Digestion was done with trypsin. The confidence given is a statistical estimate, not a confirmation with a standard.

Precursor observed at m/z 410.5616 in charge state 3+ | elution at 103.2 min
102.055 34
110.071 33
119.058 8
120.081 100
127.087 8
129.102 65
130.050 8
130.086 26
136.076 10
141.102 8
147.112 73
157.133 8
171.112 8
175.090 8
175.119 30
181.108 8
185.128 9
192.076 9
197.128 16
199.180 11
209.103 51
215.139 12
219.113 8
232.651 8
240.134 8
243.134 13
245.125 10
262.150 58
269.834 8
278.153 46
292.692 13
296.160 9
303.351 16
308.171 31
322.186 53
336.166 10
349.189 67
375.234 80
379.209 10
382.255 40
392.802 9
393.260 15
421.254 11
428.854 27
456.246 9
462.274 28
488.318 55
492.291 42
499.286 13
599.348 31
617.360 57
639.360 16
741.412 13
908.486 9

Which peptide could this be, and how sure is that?
IAHVAFEIAMK (99%)

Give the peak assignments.
147.112,y1
278.153,y2
349.189,y3
462.274,y4
296.160,y5 2+
908.486,y8
185.128,b2
322.186,b3
421.254,b4
492.291,b5
639.360,b6
129.102,y1-H2O
130.086,y1-NH3
157.133,a2
393.260,a4
308.171,internal-AHV
379.209,internal-AHVA
102.055,imm E
110.071,imm H
120.081,imm F

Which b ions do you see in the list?
b2, b3, b4, b5 and b6.

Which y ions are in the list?
y1, y2, y3, y4, y5 and y8.

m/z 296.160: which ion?
Ion y5 2+ is the peak at m/z 296.160: the last 5 residues (EIAMK), charge 2+.

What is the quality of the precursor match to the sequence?
The error is -0.7 ppm, given a calculated m/z of 410.5619.